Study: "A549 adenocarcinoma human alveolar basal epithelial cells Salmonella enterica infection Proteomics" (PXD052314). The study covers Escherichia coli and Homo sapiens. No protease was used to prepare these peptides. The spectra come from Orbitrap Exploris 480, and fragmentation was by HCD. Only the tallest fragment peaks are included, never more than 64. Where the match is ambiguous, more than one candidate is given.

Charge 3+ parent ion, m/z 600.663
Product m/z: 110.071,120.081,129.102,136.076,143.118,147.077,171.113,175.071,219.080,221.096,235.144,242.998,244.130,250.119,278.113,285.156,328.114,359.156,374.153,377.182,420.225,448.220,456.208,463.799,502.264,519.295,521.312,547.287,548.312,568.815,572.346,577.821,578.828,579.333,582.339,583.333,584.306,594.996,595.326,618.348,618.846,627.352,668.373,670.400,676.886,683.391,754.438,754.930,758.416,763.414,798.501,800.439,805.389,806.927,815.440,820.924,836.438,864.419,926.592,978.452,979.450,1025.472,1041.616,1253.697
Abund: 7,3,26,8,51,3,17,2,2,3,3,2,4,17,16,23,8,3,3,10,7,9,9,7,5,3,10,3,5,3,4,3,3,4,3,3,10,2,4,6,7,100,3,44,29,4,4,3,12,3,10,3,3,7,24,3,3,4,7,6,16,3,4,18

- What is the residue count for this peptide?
  It has 16 residues.

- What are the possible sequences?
  GINYVPDDKKPNGRKV
Match probability: 99%
Alternatives: none found

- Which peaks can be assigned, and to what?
  136.076 = imm Y; 143.118 = a2; 171.113 = b2; 244.130 = internal-DK; 250.119 = internal-NY-CO; 278.113 = internal-NY; 285.156 = b3; 328.114 = internal-PDD; 359.156 = internal-DDK; 377.182 = internal-NYV; 420.225 = a4; 448.220 = b4; 456.208 = internal-PDDK; 463.799 = y8²⁺; 519.295 = a5; 521.312 = y9²⁺; 547.287 = b5; 578.828 = y10²⁺; 579.333 = y10²⁺ isotope; 584.306 = internal-PDDKK; 618.348 = y11-H2O²⁺; 618.846 = y11-H2O²⁺ isotope; 627.352 = y11²⁺; 668.373 = y12-NH3²⁺; 670.400 = y6; 676.886 = y12²⁺; 758.416 = y13²⁺; 798.501 = y7; 806.927 = y14-NH3²⁺; 815.440 = y14²⁺; 926.592 = y8; 1041.616 = y9; 1253.697 = y11